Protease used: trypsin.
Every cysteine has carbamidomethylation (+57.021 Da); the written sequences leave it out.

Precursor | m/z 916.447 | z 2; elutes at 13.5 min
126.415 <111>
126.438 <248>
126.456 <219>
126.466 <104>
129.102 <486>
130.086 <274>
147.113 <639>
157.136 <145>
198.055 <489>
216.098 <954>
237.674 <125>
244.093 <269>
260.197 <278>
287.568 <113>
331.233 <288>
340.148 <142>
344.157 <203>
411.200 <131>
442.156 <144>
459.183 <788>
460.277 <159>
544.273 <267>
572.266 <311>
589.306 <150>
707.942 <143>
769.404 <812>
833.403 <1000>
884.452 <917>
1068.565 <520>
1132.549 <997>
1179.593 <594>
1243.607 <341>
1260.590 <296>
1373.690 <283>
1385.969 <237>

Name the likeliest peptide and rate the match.
1) SQQDIQGNKPM(+15.99)EEALK	0.99

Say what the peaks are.
  129.102 y1-H2O
  130.086 y1-NH3
  147.113 y1
  216.098 b2
  244.093 internal-QD
  260.197 y2
  331.233 y3
  344.157 b3
  442.156 b4-NH3
  459.183 b4
  460.277 y4
  544.273 a5
  572.266 b5
  769.404 y7-CH4SO
  833.403 y7
  1068.565 y10-CH4SO
  1132.549 y10
  1243.607 y11-NH3
  1373.690 y12

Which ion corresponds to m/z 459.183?
m/z: 459.183 | Ion: b4 | Description: the first 4 residues (SQQD), charge 1+

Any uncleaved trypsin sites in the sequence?
None present.

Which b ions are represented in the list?
b2, b3, b4 and b5.

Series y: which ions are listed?
y1, y2, y3, y4, y7, y10 and y12.